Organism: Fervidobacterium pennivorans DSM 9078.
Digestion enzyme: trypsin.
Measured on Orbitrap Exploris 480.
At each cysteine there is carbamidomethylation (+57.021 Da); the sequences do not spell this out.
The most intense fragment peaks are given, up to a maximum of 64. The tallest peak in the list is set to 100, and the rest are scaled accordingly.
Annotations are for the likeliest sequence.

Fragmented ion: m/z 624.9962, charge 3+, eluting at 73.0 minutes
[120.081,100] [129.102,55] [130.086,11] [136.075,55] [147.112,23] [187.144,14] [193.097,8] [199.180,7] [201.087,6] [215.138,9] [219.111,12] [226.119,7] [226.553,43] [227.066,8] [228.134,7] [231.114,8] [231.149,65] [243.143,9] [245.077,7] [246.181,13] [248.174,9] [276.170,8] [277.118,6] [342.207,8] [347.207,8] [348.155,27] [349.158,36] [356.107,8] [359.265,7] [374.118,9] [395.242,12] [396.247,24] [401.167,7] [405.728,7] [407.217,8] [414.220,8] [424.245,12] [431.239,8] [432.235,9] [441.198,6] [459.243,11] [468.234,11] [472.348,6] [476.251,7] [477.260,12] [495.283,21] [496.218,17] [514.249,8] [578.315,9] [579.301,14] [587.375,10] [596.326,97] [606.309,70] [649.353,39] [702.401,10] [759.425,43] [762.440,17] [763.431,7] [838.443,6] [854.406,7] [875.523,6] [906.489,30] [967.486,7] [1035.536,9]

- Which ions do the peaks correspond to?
  y(1) 147.112, y(2) 246.181, y(3) 359.265, y(4) 472.348, y(5) 587.375, y(6) 702.401, y(7) 759.425, y(8) 906.489, y(9) 1035.536, b(2) 228.134, b(7) 838.443, b(8) 967.486, y(1)-18 129.102, y(1)-17 130.086, int GDDL 401.167, imm F 120.081, imm Y 136.075

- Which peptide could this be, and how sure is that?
  INKVYGYEFGDDLLVK
Estimated confidence: firm, 99%
Looks chimeric with: EDEILPELYK, charge 2, m/z 624.82; its peaks: b(2) 245.077, b(3) 374.118, y(5) 649.353, y(6) 762.440, y(7) 875.523